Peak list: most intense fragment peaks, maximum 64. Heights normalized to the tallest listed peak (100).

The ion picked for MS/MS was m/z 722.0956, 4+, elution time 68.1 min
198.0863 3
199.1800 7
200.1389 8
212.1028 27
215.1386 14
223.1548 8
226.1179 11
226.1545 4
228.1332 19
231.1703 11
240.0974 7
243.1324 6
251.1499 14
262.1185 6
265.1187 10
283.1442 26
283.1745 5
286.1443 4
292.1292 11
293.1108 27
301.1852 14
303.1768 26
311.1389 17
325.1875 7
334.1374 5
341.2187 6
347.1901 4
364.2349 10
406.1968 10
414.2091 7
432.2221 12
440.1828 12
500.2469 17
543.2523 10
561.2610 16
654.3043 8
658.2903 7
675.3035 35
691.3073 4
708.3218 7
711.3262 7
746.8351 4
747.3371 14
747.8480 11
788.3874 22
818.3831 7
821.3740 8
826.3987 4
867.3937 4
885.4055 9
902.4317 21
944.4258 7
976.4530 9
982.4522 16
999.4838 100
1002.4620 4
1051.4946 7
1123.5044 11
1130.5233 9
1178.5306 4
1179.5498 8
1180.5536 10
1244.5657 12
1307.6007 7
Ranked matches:
- (+57.02)-FNKDQQSAFYEILNMPNLNEEQR	speculative
- FNK(+57.02)DQQSAFYEILNMPNLNEEQR	speculative
- FNKD(+57.02)QQSAFYEILNMPNLNEEQR	speculative
Same sequence; the site is what is uncertain.
Precursor neutral mass: 2884.353 Da
Annotation, assuming the first:
200.14,internal LN-CO
212.10,internal PN
215.14,internal EI-CO
228.13,internal LN
243.13,internal EI
265.12,internal YE-CO
283.14,internal FY-CO
293.11,internal YE
303.18,y2
311.14,internal FY
325.19,internal PNL
341.22,internal ILN
406.20,internal YEI
414.21,y3-H2O
432.22,y3
440.18,internal FYE
500.25,y8²⁺
543.25,y4-H2O
561.26,y4
675.30,y5
788.39,y6
818.38,b6
885.41,y7-NH3
902.43,y7
976.45,b8
982.45,y8-NH3
999.48,y8
1123.50,b9
1130.52,y9
1244.57,y10

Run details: The sample is from Homo sapiens. Sample conditions: strain: WiT49; material: cell lysate immunoprecipitate; genotype: CTCF overexpression; treatment: anti-CTCF immunoprecipitation; lysate pretreatment: none. Cleavage enzyme: trypsin. Data were collected with HCD fragmentation on Q Exactive HF.